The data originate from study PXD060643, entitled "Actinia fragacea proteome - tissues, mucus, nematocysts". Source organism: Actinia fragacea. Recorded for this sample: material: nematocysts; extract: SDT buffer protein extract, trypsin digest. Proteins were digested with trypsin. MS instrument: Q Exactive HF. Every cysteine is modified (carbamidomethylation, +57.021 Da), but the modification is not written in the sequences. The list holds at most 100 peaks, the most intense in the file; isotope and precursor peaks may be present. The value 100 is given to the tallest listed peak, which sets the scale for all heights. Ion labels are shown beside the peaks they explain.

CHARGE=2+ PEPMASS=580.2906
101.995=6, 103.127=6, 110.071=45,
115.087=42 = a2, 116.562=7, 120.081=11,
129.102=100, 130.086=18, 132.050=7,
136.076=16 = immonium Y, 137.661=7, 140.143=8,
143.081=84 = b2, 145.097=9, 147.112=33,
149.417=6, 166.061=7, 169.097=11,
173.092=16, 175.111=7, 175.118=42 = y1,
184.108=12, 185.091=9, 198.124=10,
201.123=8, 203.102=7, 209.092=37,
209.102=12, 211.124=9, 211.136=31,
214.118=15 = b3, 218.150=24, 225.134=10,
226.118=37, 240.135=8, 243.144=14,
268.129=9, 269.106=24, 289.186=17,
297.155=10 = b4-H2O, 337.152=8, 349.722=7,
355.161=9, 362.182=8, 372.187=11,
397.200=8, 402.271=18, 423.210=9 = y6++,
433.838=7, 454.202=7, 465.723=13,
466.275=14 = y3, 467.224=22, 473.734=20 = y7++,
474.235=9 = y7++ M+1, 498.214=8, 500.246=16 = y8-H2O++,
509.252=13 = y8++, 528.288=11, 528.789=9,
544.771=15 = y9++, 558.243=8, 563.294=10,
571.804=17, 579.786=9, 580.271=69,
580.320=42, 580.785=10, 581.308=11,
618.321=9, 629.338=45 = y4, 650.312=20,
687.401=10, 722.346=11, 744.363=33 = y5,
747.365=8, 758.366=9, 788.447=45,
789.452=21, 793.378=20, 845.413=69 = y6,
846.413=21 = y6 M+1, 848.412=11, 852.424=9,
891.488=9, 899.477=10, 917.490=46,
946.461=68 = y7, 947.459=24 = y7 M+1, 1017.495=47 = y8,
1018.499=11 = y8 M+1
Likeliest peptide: AAATTDYYKR (confidence 99%)
Chemical formula: C51H78N14O17
Precursor mass error: -0.2 ppm
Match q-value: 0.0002
Source protein: Pyruvate dehydrogenase E1 component subunit alpha (LOC116294308, A0A6P8HRK4)
Location: 239-248
Observed mass: 1158.567 Da
Residues the ladder does not order: Y8-K9
Probably co-isolated: NKETGEVLAAK, 2+, precursor 580.32. Ions: y1 at 147.112 | y2 at 218.150 | b2 at 243.144 | y3 at 289.186 | b3 at 372.187 | y4 at 402.271 | y7 at 687.401 | b7 at 758.366 | y8 at 788.447 | y9 at 917.490